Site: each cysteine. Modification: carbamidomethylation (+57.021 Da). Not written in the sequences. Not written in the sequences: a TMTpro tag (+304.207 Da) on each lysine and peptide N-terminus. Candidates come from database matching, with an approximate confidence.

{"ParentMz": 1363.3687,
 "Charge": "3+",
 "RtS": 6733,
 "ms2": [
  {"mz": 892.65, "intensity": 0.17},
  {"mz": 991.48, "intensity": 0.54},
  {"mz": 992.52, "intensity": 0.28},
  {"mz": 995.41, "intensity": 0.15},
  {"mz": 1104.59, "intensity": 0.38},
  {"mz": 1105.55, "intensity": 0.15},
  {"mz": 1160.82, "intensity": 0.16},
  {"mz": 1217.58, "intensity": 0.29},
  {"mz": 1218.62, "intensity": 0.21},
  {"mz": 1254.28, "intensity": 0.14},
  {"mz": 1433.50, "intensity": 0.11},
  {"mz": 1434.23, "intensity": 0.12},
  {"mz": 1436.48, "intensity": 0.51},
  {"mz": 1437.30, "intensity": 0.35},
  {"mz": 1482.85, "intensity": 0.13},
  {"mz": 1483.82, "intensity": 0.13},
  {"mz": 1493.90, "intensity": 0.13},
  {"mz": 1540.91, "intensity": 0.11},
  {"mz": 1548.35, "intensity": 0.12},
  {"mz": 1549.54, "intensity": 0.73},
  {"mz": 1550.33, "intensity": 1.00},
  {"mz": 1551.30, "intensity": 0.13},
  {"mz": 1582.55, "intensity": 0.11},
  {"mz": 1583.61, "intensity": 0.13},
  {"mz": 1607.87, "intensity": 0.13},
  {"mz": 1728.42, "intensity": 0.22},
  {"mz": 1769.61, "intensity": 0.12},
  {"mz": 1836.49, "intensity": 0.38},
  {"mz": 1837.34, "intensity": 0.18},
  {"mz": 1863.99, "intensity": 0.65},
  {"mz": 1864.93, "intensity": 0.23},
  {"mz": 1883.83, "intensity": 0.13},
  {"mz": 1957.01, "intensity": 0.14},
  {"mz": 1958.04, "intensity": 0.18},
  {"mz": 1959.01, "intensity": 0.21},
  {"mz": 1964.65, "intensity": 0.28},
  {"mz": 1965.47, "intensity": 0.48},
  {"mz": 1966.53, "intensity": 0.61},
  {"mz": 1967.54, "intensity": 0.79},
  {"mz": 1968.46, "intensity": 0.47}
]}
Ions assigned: y_8 at 995.41, y_13 at 1582.55, y_25++ at 1436.48, y_27++ +LL at 1549.54, b_6 at 991.48, b_7 +L at 1104.59, b_13++ at 892.65, b_18++ at 1160.82, b_23++ at 1433.50, b_24++ +V at 1482.85, b_8 or y_21++ at 1217.58, b_6 M+1 at 992.52, b_7 M+1 at 1105.55, y_13 M+1 at 1583.61
Interpretation: LSELEDLLPSRPEVPNIIGETEEVELQEFDSTR
Estimated confidence: 0.90
Modified residues: only the fixed ones; Precursor error: +0.8 ppm; Intensity explained: 33%; Backbone bonds with an ion: 9 of 32; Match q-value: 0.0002; Protein match: DnaJ homolog subfamily A member 2 (DNAJA2, O60884); Protein positions: 348-380; Taxon: Homo sapiens; Order not fixed by the main ion series: L1-D6, P9-E13, V14-I18, G19-E20, T21-E23, L26-R33

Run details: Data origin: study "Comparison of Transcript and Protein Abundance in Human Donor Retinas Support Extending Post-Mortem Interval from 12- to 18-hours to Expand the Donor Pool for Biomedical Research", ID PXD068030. Sample: Homo sapiens. Conditions of this sample: material: retina (macular punch inferior to fovea); mixed in multiplex: post-mortem interval 12 h and 18 h, 7 donors; fraction: high pH fraction 24% acetonitrile. The protease used was trypsin. Acquisition details: instrument Orbitrap Eclipse, fragmentation CID. Fragment tolerance: 0.5 m/z.